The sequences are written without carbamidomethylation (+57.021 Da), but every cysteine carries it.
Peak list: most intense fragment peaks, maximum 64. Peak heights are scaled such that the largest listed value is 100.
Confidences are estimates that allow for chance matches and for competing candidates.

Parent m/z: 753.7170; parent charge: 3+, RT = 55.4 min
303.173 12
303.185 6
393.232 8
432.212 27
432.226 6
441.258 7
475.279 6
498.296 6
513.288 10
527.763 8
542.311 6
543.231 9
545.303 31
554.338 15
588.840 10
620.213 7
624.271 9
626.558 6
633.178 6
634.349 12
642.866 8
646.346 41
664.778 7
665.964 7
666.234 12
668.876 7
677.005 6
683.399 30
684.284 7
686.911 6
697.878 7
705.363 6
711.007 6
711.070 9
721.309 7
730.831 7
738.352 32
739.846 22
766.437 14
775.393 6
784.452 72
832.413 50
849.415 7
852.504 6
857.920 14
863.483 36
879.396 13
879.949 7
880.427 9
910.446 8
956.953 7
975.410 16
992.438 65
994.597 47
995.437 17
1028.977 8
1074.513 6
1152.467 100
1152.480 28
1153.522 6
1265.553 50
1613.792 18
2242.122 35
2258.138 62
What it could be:
1. KAIEAGLTPILCCGETLEQR - 0.99
PTMs: only the fixed ones; Formula: C95H163N27O32S2; Error: -4.7 ppm; Matched intensity: 55%; Backbone bonds with an ion: 12 of 19; Precursor neutral mass: 2258.129 Da
Assigned peaks:
303.173 → y2 +QR
432.226 → y3 +E
545.303 → y4 +L
646.346 → y5 +T
775.393 → y6 +E
832.413 → y7 +G
992.438 → y8 +C
1152.480 → y9 +C
1265.553 → y10 +L
738.352 → y12++ +PI
683.399 → b7
784.452 → b8 +T
441.258 → b9++ +P
994.597 → b10 +I
554.338 → b11++ +L
634.349 → b12++ +C
1613.792 → b15 +CGE
857.920 → b16++ +T
975.410 → y8-NH3
624.271 → y10-H2O++
766.437 → b8-H2O
863.483 → b9-H2O
705.363 → b13-H2O++
849.415 → b16-NH3++

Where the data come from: Protease: trypsin.